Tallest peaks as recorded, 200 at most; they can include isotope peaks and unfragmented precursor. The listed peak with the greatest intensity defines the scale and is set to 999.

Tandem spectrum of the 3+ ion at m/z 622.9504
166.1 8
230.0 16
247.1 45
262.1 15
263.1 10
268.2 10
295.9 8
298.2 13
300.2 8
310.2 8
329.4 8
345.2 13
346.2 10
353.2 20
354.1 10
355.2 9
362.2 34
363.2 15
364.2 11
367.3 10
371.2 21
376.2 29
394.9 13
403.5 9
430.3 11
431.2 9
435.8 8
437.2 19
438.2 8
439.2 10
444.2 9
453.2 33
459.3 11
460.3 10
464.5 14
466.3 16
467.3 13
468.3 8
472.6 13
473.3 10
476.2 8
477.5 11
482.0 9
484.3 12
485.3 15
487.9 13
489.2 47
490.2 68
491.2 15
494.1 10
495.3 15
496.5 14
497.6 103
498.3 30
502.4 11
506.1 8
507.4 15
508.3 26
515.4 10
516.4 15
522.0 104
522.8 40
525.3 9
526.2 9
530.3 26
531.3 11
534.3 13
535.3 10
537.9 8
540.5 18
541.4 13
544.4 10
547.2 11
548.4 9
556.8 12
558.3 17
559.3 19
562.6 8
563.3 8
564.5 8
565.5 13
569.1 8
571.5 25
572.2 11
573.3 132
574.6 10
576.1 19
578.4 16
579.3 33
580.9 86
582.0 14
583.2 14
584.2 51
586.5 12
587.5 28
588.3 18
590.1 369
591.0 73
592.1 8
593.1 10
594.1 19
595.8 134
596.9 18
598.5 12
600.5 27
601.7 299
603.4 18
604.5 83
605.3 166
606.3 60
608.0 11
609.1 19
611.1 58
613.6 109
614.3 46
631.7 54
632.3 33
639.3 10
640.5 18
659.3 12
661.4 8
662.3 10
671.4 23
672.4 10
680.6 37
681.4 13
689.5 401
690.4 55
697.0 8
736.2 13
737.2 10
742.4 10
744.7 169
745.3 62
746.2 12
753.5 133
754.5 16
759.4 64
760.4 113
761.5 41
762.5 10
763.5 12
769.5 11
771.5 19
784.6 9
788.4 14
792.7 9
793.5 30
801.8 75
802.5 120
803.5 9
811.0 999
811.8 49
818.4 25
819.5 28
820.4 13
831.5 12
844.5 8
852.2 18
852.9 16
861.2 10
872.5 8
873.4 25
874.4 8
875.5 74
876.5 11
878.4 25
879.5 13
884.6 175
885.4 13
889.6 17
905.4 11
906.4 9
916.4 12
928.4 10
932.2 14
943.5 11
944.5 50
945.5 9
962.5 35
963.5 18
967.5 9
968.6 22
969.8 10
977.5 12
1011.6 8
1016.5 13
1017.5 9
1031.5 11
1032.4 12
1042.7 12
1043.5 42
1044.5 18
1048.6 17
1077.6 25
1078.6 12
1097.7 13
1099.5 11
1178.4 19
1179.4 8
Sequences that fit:
- VM[Oxidation]DQN[Deamidated]GKDSGEVTLNDK: 0.95
Chemical formula: C74H123N21O33S | Precursor error: -1.0 ppm | Matched intensity: 44% | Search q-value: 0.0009 | Precursor neutral mass: 1865.829 Da
Assigned peaks: 376.2 -> y3+, 489.2 -> y4+, 689.5 -> y6+, 818.4 -> y7+, 875.5 -> y8+, 962.5 -> y9+, 1077.6 -> y10+, 753.5 -> y14++, 811.0 -> y15++, 884.6 -> y16++, 247.1 -> b2+, 362.2 -> b3+, 490.2 -> b4+, 605.3 -> b5+, 453.2 -> b8++, 573.3 -> y5-NH3+, 671.4 -> y6-H2O+, 944.5 -> y9-H2O+, 580.9 -> b11-H2O++, 590.1 -> b11++ or y16+++, 491.2 -> b4+ isotope, 606.3 -> b5+ isotope, 672.4 -> y6-H2O+ isotope, 690.4 -> y6+ isotope, 876.5 -> y8+ isotope, 945.5 -> y9-H2O+ isotope, 963.5 -> y9+ isotope, 1078.6 -> y10+ isotope

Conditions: Proteins were proteolysed with trypsin. MS2 spectra: CID, acquired on LTQ Orbitrap Velos. MS2 resolution: low (0.5 m/z tolerance).